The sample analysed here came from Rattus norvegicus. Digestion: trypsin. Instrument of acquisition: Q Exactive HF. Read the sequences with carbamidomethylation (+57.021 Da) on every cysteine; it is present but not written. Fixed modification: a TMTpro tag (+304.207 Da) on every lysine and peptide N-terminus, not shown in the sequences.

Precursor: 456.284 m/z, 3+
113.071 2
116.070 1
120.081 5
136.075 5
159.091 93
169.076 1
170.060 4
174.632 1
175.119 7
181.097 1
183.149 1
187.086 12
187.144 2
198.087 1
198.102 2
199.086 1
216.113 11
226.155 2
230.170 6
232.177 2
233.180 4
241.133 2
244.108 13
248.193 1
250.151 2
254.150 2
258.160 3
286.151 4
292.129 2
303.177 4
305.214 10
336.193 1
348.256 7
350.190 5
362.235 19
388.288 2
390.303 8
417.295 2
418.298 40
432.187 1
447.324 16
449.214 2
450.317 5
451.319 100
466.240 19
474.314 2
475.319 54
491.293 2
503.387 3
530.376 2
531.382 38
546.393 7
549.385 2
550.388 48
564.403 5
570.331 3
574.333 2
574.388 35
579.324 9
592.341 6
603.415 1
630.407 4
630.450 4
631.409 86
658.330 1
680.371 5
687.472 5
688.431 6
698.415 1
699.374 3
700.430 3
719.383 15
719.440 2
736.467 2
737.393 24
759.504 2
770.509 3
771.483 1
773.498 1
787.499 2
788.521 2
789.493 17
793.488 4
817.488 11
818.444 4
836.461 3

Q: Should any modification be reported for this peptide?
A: No, there is none to report.

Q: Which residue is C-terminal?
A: Arginine (R)

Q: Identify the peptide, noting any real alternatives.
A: LLVGTLYQR
How sure: secure
Could also be: none

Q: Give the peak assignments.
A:
m/z 418.298: b1+
m/z 531.382: b2+
m/z 737.393: y6+
m/z 466.240: y3+
m/z 719.383: y6-H2O+
m/z 305.214: intact tag
m/z 579.324: y4+
m/z 390.303: a1+
m/z 175.119: y1+
m/z 687.472: b4+
m/z 136.075: imm(Y)
m/z 680.371: y5+
m/z 630.450: b3+
m/z 818.444: y7-H2O+
m/z 303.177: y2+
m/z 286.151: y2-NH3+
m/z 503.387: a2+
m/z 836.461: y7+
m/z 770.509: b5-H2O+
m/z 449.214: y3-NH3+
m/z 788.521: b5+

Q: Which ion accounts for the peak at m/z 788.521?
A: m/z 788.521 = b5+; the first 5 residues (LLVGT), charge 1+.

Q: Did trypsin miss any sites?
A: No missed sites.

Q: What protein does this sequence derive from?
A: Serum paraoxonase/arylesterase 2 (Pon2, Q6AXM8), residues 340 to 348.

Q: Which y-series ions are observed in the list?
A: y1, y2, y3, y4, y5, y6 and y7.